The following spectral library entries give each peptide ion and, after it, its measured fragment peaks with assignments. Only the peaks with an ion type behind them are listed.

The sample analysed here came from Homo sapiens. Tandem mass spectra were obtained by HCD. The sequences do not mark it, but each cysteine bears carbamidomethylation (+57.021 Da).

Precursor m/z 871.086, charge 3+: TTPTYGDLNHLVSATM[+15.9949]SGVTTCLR
BEGIN PEAKS
- 181.097|0.16 "int(TP-H2O)"
- 185.092|0.15 "b2-H2O"
- 199.108|0.43 "int(TP)"
- 203.102|0.58 "b2"
- 274.121|0.13 "int(CL)"
- 448.233|0.08 "y3"
- 534.222|0.14 "int(PTYGD)"
- 549.277|0.22 "y4"
- 650.328|1.00 "y5"
- 749.399|0.39 "y6"
- 803.724|0.16 "y22^3+"
- 806.419|0.69 "y7"
- 893.450|1.00 "y8"
- 976.488|0.21 "y9-CH4SO"
- 1024.499|0.24 "y19^2+"
- 1040.479|0.36 "y9"
- 1077.539|0.16 "y10-CH4SO"
- 1097.522|0.13 "y20-NH3^2+"
- 1106.035|0.41 "y20^2+"
- 1141.536|0.31 "y10"
- 1156.557|0.29 "y21^2+"
- 1173.084|0.42 "y22-CH4SO^2+"
- 1196.573|0.19 "b11-NH3"
- 1197.570|0.21 "b11-NH3 13C"
- 1205.084|0.76 "y22^2+"
- 1212.572|0.20 "y11"
- 1213.594|0.13 "b11"
- 1299.604|0.68 "y12"
- 1334.669|0.19 "y13-CH4SO"
- 1398.672|0.40 "y13"
- 1511.760|0.13 "y14"
END PEAKS
Match probability: 99%

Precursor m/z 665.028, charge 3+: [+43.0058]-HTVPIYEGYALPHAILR
BEGIN PEAKS
- 110.072|0.22 "Imm-H"
- 136.076|0.61 "Imm-Y"
- 153.077|0.12 "a1"
- 175.119|0.23 "y1"
- 181.072|0.16 "b1"
- 264.109|0.26 "b2-H2O"
- 282.120|0.20 "b2"
- 305.196|0.12 "y5^2+"
- 353.722|0.21 "y6^2+"
- 363.178|0.18 "b3-H2O"
- 374.207|0.11 "int(PIY)"
- 381.188|0.09 "b3"
- 472.324|0.10 "y4"
- 609.386|0.08 "y5"
- 706.436|1.00 "y6"
- 806.946|0.16 "y14^2+"
- 819.520|0.18 "y7"
- 890.557|0.22 "y8"
- 940.452|0.10 "b8"
- 1053.629|0.07 "y9"
- 1110.643|0.22 "y10"
- 1239.688|0.13 "y11"
- 1402.754|0.14 "y12"
END PEAKS
Match probability: 99%

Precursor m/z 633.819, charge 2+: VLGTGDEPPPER
BEGIN PEAKS
- 102.055|0.02 "Imm-E"
- 131.081|0.02 "int(GT-CO)"
- 159.076|0.06 "int(GT)"
- 175.119|0.12 "y1"
- 185.164|0.65 "a2"
- 213.159|0.26 "b2"
- 270.180|0.09 "b3"
- 272.159|0.02 "int(LGT)"
- 302.099|0.02 "int(GDE)"
- 331.123|0.04 "int(GTGD)"
- 371.230|0.02 "b4"
- 401.214|0.07 "y3"
- 403.142|0.02 "int(TGDE)"
- 481.240|0.02 "y4-NH3"
- 498.264|0.15 "y4"
- 518.736|0.09 "y10-H2O^2+"
- 527.743|0.02 "y10^2+"
- 575.280|0.08 "y11-H2O^2+"
- 578.291|0.04 "y5-NH3"
- 584.285|0.02 "y11^2+"
- 595.318|1.00 "y5"
- 624.807|0.04 "precursor-H2O^2+"
- 654.308|0.02 "b7-H2O"
- 706.344|0.05 "y6-H2O"
- 724.361|0.17 "y6"
- 839.387|0.08 "y7"
- 896.408|0.32 "y8"
- 997.455|0.12 "y9"
- 1036.463|0.06 "y10-H2O"
- 1037.448|0.02 "y10-NH3"
- 1054.477|0.71 "y10"
END PEAKS
Match probability: 99%